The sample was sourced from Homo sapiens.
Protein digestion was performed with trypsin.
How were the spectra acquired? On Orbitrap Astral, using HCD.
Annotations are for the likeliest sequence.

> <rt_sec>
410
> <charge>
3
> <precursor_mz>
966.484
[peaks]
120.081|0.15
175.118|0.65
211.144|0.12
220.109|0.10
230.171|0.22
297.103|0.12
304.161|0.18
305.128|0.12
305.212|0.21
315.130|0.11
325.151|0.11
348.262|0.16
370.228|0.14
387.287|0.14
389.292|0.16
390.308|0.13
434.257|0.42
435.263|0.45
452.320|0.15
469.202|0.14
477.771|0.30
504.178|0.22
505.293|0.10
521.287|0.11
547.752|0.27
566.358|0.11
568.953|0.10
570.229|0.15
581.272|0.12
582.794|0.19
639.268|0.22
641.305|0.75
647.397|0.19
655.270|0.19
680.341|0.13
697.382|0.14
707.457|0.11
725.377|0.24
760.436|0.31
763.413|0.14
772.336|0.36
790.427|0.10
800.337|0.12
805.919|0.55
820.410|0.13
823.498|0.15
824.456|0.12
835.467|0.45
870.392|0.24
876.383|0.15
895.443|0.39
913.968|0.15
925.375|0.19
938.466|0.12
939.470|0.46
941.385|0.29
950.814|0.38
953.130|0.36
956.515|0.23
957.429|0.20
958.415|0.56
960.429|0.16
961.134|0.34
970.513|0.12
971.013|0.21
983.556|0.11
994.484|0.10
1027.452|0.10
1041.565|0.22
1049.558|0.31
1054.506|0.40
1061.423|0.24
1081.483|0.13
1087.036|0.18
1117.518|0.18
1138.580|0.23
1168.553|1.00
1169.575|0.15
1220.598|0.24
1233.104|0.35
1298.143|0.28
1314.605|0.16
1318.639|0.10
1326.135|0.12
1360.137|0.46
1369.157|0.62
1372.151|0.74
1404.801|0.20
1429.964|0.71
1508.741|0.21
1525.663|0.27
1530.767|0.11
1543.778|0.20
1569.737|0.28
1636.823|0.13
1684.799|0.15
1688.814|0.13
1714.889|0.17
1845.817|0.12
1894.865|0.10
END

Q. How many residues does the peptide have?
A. 19 residues.

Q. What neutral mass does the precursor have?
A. Result 2896.430 Da; calc: (m/z − 1.00728) × 3.

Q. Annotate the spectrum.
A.
ion	m/z
y1	175.118
y2	304.161
y5	641.305
y6	772.336
y7	958.415
y9	1168.553
y11	1714.889
y15++	1087.036
b1	434.257
b4	725.377
b5	824.456
b6	939.470
b7	1054.506
b11++	913.968
b12++	970.513
b16++	1233.104
y7-NH3	941.385
a4	697.382
immonium F	120.081
cleaved tag	305.212
b12++ M+1	971.013

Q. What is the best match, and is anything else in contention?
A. [TMTpro]-EFGSVDDENK[TMTpro]PIWMHAEER
Match confidence: 99%

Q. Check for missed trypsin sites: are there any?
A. Zero missed sites.

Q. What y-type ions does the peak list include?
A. y1, y2, y5, y6, y7, y9, y11 and y15.